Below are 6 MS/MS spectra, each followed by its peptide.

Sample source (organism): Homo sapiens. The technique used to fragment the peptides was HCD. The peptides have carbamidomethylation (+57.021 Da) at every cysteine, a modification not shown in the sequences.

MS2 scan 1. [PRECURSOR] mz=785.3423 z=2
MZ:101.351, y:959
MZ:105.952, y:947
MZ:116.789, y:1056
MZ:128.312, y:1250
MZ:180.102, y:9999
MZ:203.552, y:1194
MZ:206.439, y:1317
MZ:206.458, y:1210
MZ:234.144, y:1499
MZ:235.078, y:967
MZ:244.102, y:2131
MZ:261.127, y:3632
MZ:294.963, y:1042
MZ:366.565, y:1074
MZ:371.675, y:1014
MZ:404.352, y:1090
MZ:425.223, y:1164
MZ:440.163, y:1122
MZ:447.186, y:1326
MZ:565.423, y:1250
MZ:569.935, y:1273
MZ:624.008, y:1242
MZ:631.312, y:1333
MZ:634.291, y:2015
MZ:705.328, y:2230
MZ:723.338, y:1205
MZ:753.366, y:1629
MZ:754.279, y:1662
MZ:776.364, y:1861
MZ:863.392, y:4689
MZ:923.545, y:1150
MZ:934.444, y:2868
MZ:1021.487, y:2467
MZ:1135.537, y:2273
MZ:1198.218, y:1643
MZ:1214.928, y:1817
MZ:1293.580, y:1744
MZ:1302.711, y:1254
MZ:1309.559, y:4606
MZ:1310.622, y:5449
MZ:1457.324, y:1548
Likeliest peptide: IM(+15.99)SSNSASAANGNDSK
How sure: strong, 90%
Precursor mass error: -2.3 ppm
Source protein: Polypyrimidine tract-binding protein 1 (PTBP1, P26599)
Residues the ladder does not order: I1-M2, S3-S6, N11-D14, S15-K16
What each peak is:
mz,ion
234.144,y2
634.291,y6
705.328,y7
776.364,y8
863.392,y9
934.444,y10
1309.559,y14
261.127,b2

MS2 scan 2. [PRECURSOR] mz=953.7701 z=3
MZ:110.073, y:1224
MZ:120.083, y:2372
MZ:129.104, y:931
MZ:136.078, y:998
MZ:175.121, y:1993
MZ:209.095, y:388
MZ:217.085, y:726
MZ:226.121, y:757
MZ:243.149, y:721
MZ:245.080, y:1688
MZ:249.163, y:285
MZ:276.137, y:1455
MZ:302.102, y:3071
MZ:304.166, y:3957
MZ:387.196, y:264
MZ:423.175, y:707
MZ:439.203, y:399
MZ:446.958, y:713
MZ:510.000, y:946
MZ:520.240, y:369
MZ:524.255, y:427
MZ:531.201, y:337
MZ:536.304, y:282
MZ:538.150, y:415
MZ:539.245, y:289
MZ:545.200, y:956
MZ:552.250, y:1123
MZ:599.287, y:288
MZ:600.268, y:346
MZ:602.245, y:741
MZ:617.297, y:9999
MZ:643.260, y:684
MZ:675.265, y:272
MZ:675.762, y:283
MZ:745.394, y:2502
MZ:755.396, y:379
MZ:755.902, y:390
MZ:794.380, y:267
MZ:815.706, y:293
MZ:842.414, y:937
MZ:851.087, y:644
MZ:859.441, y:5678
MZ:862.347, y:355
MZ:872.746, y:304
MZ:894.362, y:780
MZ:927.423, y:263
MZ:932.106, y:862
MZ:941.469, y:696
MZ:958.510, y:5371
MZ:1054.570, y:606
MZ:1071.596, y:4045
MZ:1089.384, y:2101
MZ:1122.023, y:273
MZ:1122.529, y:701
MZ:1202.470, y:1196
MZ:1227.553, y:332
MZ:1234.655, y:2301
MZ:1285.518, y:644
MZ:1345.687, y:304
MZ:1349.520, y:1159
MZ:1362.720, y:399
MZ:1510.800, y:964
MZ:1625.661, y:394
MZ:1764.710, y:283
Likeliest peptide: EGLHCDFACLM(+15.99)FQYLVNKPSEER
How sure: very strong, 98%
Precursor mass error: +2.0 ppm
Source protein: Ribonucleoside-diphosphate reductase subunit M2 B (RRM2B, Q7LG56)
Residues the ladder does not order: E1-M11, S20-E21
What each peak is:
mz,ion
175.121,y1
304.166,y2
520.240,y4
617.297,y5
745.394,y6
859.441,y7
958.510,y8
1071.596,y9
536.304,y9(2+)
1234.655,y10
1362.720,y11
755.396,y12(2+)
1625.661,b13
1122.023,b18(2+)
599.287,y5-18
600.268,y5-17
842.414,y7-17
941.469,y8-17
1054.570,y9-17
1345.687,y11-17
217.085,int(SE)
243.149,int(NK)
276.137,int(FQ)
423.175,int(M(+15.99)FQ)
439.203,int(FQY)
110.073,H immonium
120.083,F immonium
136.078,Y immonium
755.902,y12(2+) M+1
1122.529,b18(2+) M+1

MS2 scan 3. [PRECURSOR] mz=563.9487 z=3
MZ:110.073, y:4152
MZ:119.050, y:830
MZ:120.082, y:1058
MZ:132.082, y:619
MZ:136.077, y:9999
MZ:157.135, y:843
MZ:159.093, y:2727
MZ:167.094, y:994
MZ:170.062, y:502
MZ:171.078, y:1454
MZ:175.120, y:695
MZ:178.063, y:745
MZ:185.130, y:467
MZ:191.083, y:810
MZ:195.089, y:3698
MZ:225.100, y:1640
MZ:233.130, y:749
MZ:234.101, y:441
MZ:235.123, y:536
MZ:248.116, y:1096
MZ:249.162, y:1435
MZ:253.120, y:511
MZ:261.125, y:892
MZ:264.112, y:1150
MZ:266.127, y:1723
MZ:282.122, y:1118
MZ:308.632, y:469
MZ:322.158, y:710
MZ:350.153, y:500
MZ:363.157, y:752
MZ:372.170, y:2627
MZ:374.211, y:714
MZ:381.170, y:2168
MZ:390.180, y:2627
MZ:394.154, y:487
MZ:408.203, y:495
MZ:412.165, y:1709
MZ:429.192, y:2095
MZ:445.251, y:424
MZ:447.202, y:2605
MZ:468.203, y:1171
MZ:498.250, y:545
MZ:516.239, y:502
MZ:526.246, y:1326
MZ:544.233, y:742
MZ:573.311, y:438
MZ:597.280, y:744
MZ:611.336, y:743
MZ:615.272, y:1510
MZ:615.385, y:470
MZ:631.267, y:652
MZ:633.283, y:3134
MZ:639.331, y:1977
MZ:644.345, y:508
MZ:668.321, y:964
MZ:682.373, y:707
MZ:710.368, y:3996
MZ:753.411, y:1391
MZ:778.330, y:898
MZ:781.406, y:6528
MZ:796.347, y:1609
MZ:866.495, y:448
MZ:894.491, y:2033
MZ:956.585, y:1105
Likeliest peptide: GAHPYIAALYWGHSF
How sure: very strong, 98%
Precursor mass error: +8.5 ppm
Source protein: Coagulation factor XII (F12, P00748)
Residues the ladder does not order: G1-H3, P4-Y5, S14-F15
What each peak is:
mz,ion
253.120,y2
390.180,y3
447.202,y4
633.283,y5
796.347,y6
266.127,b3
526.246,b5
639.331,b6
710.368,b7
781.406,b8
894.491,b9
372.170,y3-18
429.192,y4-18
615.272,y5-18
778.330,y6-18
248.116,b3-18
498.250,a5
611.336,a6
682.373,a7
753.411,a8
866.495,a9
157.135,int(IA-28)
167.094,int(GH-28)
185.130,int(IA)
195.089,int(GH)
225.100,int(HS)
233.130,int(PY-28)
235.123,int(HP)
261.125,int(PY)
264.112,int(GHS-18)
282.122,int(GHS)
322.158,int(YW-28)
350.153,int(YW)
374.211,int(PYI)
381.170,int(WGH)
445.251,int(PYIA)
468.203,int(WGHS)
544.233,int(YWGH)
110.073,H immonium
120.082,F immonium
136.077,Y immonium
159.093,W immonium

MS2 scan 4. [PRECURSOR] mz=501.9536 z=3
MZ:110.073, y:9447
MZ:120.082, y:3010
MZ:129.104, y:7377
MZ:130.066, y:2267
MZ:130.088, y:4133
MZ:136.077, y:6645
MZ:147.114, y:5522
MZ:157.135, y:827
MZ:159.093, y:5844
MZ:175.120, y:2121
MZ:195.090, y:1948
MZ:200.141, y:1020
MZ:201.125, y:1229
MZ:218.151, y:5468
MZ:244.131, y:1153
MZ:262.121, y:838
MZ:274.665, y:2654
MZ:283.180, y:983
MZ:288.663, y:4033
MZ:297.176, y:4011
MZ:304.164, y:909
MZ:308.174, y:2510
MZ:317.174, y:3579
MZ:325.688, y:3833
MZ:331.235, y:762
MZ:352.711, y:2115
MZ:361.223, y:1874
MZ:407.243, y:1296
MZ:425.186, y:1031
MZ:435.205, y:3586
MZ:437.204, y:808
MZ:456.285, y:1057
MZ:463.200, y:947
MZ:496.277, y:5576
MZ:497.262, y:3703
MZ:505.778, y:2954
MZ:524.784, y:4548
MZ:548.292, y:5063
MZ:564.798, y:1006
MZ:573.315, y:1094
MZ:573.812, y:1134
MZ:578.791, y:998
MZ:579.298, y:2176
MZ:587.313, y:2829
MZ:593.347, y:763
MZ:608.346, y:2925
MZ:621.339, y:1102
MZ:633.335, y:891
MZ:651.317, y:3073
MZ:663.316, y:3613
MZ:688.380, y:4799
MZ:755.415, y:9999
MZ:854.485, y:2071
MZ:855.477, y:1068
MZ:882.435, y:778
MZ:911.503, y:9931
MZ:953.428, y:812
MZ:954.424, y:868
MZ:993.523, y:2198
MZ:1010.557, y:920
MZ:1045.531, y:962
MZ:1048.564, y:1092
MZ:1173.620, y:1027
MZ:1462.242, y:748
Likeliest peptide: KDVLHGVFNYLAK
How sure: very strong, 99%
Precursor mass error: +9.6 ppm
Source protein: Caspase-5 (CASP5, P51878)
Residues the ladder does not order: V3-L4
What each peak is:
mz,ion
147.114,y1
218.151,y2
331.235,y3
608.346,y5
755.415,y6
854.485,y7
911.503,y8
1048.564,y9
524.784,y9(2+)
688.380,y12(2+)
244.131,b2
456.285,b4
593.347,b5
297.176,b5(2+)
325.688,b6(2+)
1010.557,b9
505.778,b9(2+)
1173.620,b10
587.313,b10(2+)
129.104,y1-18
130.088,y1-17
200.141,y2-18
201.125,y2-17
288.663,b5-17(2+)
633.335,b6-17
317.174,b6-17(2+)
993.523,b9-17
497.262,b9-17(2+)
496.277,precursor-17(3+)
195.090,int(HG)
262.121,int(FN)
308.174,int(LHG)
407.243,int(VLHG)
425.186,int(FNY)
110.073,H immonium
120.082,F immonium
136.077,Y immonium

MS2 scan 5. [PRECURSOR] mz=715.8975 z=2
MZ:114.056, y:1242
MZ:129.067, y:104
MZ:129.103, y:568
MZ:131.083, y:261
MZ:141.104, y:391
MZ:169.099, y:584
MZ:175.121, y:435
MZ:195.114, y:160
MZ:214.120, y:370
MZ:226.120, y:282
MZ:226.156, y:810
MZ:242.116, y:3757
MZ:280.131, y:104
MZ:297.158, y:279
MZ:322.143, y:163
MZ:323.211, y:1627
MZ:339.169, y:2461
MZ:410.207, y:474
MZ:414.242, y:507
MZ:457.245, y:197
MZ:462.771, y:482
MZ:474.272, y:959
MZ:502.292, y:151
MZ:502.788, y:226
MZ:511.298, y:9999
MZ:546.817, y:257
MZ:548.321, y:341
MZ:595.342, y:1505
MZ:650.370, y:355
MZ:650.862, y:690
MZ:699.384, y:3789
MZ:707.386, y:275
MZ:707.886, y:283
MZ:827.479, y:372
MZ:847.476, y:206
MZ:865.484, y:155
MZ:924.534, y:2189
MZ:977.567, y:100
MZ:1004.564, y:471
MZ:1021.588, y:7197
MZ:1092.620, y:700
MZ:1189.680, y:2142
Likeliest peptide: (+42.01)-AQPAPPKPQPTTR
How sure: very strong, 99%
Precursor mass error: +8.9 ppm
Source protein: Coagulation factor XII (F12, P00748)
Residues the ladder does not order: P8-Q9, P10-T12
What each peak is:
mz,ion
175.121,y1
474.272,y4
699.384,y6
827.479,y7
414.242,y7(2+)
924.534,y8
462.771,y8(2+)
1021.588,y9
511.298,y9(2+)
1092.620,y10
546.817,y10(2+)
1189.680,y11
595.342,y11(2+)
114.056,b1
242.116,b2
339.169,b3
410.207,b4
457.245,y4-17
1004.564,y9-17
502.292,y9-18(2+)
502.788,y9-17(2+)
650.370,y12-18(2+)
650.862,y12-17(2+)
322.143,b3-17
214.120,a2
707.386,precursor-17(2+)
141.104,int(PA-28)
169.099,int(PA)
195.114,int(PP)
226.120,int(QP)
226.156,int(PK)
297.158,int(QPA)
323.211,int(PPK)
548.321,int(PPKPQ)
707.886,precursor-17(2+) M+1

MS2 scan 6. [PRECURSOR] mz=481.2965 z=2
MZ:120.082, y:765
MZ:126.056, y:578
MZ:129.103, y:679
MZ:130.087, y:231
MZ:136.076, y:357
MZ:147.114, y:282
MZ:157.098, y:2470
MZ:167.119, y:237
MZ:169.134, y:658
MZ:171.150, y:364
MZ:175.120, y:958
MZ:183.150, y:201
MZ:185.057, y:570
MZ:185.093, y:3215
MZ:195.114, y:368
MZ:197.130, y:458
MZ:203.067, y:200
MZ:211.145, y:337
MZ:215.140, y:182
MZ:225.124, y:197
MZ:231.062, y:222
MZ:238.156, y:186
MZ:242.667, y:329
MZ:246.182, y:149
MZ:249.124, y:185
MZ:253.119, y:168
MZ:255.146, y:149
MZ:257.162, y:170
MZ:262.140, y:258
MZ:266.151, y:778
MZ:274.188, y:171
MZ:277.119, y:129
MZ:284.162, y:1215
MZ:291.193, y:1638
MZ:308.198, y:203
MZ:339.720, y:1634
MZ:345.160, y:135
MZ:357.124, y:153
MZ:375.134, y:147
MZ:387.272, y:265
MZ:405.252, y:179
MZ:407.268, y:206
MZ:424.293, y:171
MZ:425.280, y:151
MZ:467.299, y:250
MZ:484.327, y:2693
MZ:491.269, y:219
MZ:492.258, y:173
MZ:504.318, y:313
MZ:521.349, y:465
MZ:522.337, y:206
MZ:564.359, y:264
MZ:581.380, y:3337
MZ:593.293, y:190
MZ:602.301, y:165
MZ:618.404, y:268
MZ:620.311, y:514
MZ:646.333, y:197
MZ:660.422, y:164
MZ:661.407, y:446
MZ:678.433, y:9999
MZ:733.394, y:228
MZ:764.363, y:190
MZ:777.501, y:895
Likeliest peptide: SPVPPPLVR
How sure: very strong, 99%
Precursor mass error: +2.9 ppm
Source protein: Dual specificity phosphatase 28 (DUSP28, Q4G0W2)
Residues the ladder does not order: S1-P2
What each peak is:
mz,ion
175.120,y1
274.188,y2
387.272,y3
484.327,y4
242.667,y4(2+)
581.380,y5
291.193,y5(2+)
678.433,y6
339.720,y6(2+)
777.501,y7
185.093,b2
284.162,b3
257.162,y2-17
467.299,y4-17
564.359,y5-17
661.407,y6-17
266.151,b3-18
157.098,a2
167.119,int(PP-28)
169.134,int(PV-28)
183.150,int(PL-28)
195.114,int(PP)
197.130,int(PV)
211.145,int(PL)
308.198,int(PPL)
405.252,int(PPPL)
407.268,int(PPLV)
504.318,int(PPPLV)